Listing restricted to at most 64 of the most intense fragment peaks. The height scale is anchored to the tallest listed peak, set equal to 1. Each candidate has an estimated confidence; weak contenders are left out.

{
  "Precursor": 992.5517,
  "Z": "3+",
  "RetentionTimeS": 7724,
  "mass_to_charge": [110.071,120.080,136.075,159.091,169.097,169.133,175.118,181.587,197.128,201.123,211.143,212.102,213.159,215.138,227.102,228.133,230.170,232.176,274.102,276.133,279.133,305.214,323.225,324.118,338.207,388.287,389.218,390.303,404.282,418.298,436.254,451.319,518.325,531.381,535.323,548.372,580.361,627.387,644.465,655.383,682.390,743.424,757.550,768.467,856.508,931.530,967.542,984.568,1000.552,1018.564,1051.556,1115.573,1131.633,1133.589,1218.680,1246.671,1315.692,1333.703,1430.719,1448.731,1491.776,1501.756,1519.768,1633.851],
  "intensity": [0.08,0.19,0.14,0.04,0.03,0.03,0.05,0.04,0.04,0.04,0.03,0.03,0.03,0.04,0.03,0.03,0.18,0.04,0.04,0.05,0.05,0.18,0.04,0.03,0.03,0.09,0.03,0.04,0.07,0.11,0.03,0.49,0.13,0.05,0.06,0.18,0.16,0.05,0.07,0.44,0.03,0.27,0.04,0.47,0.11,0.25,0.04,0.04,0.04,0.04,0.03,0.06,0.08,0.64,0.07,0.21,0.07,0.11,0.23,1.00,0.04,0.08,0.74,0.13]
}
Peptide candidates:
1. (tmtpro)-VNHLYSDLSDALVIFQLYEK(tmtpro)	99%
PTMs: a TMTpro tag on the N-terminus and a TMTpro tag on K20
Molecular formula: C126[13C]14H217N27[15N]4O39
Precursor mass error: +1.1 ppm
Explained intensity: 81%
Cleavages seen: 17 of 19
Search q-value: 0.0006
Species: Mus musculus
Stretches of unproven order: L12-I14
Peak identities: immonium H at 110.071 | immonium F at 120.080 | immonium Y at 136.075 | int(LS) at 201.123 | int(LV) at 213.159 | int(SDA) at 274.102 | int(FQ) at 276.133 | intact tag at 305.214 | int(IFQ) at 389.218 | b1 at 404.282 | y1 at 451.319 | b2 at 518.325 | y2 at 580.361 | a3 at 627.387 | b3 at 655.383 | y3 at 743.424 | b4 at 768.467 | y4 at 856.508 | b5 at 931.530 | y5-NH3 at 967.542 | y5 at 984.568 | b6-H2O at 1000.552 | b6 at 1018.564 | b16-H2O++ at 1051.556 | b7-H2O at 1115.573 | y6 at 1131.633 | b7 at 1133.589 | a8 at 1218.680 | b8 at 1246.671 | b9-H2O at 1315.692 | b9 at 1333.703 | b10-H2O at 1430.719 | b10 at 1448.731 | a11 at 1491.776 | b11-H2O at 1501.756 | b11 at 1519.768

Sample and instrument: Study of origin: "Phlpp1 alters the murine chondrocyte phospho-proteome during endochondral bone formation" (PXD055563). The specimen is from Mus musculus. The sample: material: chondrocytes; extract: total protein (unenriched); fraction: 03. Peptides were generated by digestion with trypsin. What were the spectra measured on? Orbitrap Fusion Lumos.